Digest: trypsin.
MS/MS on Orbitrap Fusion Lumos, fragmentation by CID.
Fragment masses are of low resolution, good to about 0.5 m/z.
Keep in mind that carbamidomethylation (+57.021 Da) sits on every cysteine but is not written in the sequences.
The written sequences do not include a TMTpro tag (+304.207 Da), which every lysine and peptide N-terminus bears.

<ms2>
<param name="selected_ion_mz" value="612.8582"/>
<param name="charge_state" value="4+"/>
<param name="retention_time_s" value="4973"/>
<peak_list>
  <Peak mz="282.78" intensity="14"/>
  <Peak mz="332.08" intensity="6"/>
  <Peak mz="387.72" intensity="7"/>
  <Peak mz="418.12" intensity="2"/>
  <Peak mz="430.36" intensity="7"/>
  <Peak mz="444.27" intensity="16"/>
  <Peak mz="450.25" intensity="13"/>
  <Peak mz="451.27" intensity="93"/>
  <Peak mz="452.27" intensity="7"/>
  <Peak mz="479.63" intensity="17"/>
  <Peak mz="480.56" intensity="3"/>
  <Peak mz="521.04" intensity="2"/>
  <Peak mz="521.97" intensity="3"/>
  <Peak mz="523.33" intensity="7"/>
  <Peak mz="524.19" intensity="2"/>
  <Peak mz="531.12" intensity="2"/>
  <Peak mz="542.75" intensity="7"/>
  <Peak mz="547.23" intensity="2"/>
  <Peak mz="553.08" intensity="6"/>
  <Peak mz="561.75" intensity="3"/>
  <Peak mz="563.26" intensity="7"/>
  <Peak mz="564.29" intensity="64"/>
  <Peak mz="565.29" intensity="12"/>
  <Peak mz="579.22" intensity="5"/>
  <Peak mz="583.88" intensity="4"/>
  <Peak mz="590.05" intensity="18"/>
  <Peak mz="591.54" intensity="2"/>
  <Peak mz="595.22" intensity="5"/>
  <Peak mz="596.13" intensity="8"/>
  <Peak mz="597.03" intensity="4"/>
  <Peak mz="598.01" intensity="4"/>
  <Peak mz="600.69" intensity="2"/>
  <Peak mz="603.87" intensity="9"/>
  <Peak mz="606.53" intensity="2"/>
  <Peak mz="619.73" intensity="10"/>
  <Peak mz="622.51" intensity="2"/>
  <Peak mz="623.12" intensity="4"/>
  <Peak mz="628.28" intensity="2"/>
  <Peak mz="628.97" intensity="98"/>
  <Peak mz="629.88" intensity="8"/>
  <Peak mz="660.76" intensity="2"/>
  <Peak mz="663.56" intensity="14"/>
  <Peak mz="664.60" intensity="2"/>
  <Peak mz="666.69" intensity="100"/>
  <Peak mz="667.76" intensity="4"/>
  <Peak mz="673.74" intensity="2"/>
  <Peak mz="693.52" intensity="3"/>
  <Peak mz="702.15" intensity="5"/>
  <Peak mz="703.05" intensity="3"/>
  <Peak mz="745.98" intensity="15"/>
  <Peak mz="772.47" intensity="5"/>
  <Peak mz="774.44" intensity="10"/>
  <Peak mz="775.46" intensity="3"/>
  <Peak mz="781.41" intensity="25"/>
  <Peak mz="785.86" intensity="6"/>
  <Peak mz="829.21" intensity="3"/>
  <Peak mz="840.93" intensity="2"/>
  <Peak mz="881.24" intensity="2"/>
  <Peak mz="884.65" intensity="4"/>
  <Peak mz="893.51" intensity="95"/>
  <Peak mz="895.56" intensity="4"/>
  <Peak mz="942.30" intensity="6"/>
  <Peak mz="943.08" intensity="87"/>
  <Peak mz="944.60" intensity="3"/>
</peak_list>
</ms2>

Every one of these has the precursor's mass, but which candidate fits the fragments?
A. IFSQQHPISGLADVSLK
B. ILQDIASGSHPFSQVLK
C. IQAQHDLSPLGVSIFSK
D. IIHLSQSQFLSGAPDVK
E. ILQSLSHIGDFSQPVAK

Answer: B
Match counts for b and y ions: 12 for A, 21 for B, 3 for C, 7 for D and 9 for E.

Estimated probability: 99%
Fragment annotation: y1+ at 451.27; y2+ at 564.29; y2++ at 282.78; y3+ at 663.56; y11++ at 745.98; y12++ at 781.41; y14++ at 895.56; b1+ at 418.12; b4+ at 774.44; b12++ at 785.86; b14++ at 893.51; b15++ at 943.08; b5++ or y9-NH3+++ at 444.27; y1+ M+1 at 452.27; y2+ M+1 at 565.29; y3+ M+1 at 664.60; b4+ M+1 at 775.46